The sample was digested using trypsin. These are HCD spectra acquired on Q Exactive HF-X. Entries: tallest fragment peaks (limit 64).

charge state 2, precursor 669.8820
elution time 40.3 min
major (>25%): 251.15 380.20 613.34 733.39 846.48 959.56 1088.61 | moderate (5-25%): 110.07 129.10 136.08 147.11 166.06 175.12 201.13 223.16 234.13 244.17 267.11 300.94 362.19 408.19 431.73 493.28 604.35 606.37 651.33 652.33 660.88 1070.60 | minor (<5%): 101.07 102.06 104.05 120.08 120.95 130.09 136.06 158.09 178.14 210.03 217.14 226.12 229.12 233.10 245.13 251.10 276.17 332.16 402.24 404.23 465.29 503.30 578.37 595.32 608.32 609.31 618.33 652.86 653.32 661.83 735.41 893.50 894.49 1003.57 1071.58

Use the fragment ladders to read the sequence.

The uncharged mass of the precursor at m/z 669.8820 (2+) is 1337.749 Da.

In the y series, reading runs from the C-terminus and begins at water plus a proton (19.018):
y1 175.12: +156.10 = R
y2 276.17: +101.05 = T
y3 404.23: +128.06 = Q
y4 503.30: +99.07 = V
y5 604.35: +101.05 = T
y6 733.39: +129.04 = E
y7 846.48: +113.09 = L/I
y8 959.56: +113.08 = L/I
y9 1088.61: +129.05 = E
Delta mass, final y ion to intact peptide (MH+): 250.15 = a gap that fits H + L/I (order open)

b series from the N-terminal end, starting value H+ (1.007):
b2 251.15: +250.14 = a gap that fits H + L/I (order open)
b3 380.20: +129.05 = E
b4 493.28: +113.08 = L/I
b5 606.37: +113.09 = L/I
b6 735.41: +129.04 = E

What the steps support is (250.14 Da)ELLETVQTR; they leave the rest open. Mass does not tell L from I, so L stands for either.

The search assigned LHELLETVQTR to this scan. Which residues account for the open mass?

LH accounts for the 250.14 gap (calc. 250.143).
Whole peptide: calculated 1337.730 Da, measured 1337.749.

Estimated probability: 0.99
Identified fragments:
- y(1), 175.12
- y(2), 276.17
- y(3), 404.23
- y(4), 503.30
- y(5), 604.35
- y(6), 733.39
- y(7), 846.48
- y(8), 959.56
- y(9), 1088.61
- y(10)^2+, 613.34
- b(2), 251.15
- b(3), 380.20
- b(4), 493.28
- b(5), 606.37
- b(6), 735.41
- y(1)-NH3, 158.09
- y(9)-H2O, 1070.60
- y(9)-NH3, 1071.58
- b(3)-H2O, 362.19
- a(2), 223.16
- a(4), 465.29
- a(5), 578.37
- TV internal, 201.13
- HE internal, 267.11
- immonium Q, 101.07
- immonium E, 102.06
- immonium H, 110.07